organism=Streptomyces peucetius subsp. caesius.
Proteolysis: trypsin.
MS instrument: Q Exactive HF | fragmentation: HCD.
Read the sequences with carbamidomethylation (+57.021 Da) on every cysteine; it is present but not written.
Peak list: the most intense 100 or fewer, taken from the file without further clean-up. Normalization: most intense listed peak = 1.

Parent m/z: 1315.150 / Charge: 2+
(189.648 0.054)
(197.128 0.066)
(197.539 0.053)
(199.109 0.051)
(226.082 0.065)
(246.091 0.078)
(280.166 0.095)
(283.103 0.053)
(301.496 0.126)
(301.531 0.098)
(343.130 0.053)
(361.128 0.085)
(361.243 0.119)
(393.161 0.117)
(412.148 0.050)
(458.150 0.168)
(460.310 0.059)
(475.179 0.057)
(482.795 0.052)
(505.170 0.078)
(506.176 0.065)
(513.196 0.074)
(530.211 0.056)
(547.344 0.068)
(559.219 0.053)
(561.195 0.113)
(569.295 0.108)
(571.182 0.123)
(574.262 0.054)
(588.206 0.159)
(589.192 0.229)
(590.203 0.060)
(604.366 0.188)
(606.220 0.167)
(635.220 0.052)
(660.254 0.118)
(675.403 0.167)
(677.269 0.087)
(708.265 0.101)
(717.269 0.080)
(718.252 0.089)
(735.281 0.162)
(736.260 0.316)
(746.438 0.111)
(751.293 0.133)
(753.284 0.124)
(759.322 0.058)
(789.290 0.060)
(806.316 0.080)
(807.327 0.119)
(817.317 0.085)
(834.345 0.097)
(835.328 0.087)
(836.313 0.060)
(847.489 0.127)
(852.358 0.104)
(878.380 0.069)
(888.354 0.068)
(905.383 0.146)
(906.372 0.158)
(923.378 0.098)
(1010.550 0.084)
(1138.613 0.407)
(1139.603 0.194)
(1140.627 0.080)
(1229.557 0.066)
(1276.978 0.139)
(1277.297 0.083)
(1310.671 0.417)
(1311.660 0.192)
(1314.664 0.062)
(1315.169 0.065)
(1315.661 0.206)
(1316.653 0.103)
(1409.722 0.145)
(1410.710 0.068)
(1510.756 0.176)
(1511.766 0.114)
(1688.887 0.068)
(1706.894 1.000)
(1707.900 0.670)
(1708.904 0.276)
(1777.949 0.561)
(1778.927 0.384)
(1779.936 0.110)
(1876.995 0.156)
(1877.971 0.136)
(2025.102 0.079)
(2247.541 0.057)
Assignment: TGSDNMFVAPVTVGDGAYTAAGSVITK 0.99
Mods: none
Theoretical neutral mass: 2628.2741 Da
Share of listed intensity explained: 62%
From protein: Bifunctional protein GlmU (glmU, A0ABY6I6D9)
Protein's organism: Streptomyces peucetius
Peaks accounted for: int PV = 197.13, int NM = 246.09, b4-H2O = 343.13, b4 = 361.13, y3 = 361.24, int NMF = 393.16, b5-NH3 = 458.15, y4 = 460.31, b5 = 475.18, y5 = 547.34, int PVTVGD = 569.30, b6-H2O = 588.21, b6-NH3 = 589.19, y6 = 604.37, b6 = 606.22, y7 = 675.40, b7-H2O = 735.28, b7-NH3 = 736.26, y8 = 746.44, b7 = 753.28, b8-H2O = 834.35, b8-NH3 = 835.33, y9 = 847.49, b8 = 852.36, b9-H2O = 905.38, b9-NH3 = 906.37, b9 = 923.38, y10 = 1010.55, y12 = 1138.61, y14 = 1310.67, y15 = 1409.72, y16 = 1510.76, y16 isotope = 1511.77, y18-H2O = 1688.89, y18 = 1706.89, y18 isotope = 1707.90, y18 2nd isotope = 1708.90, y19 = 1777.95, y20 = 1877.00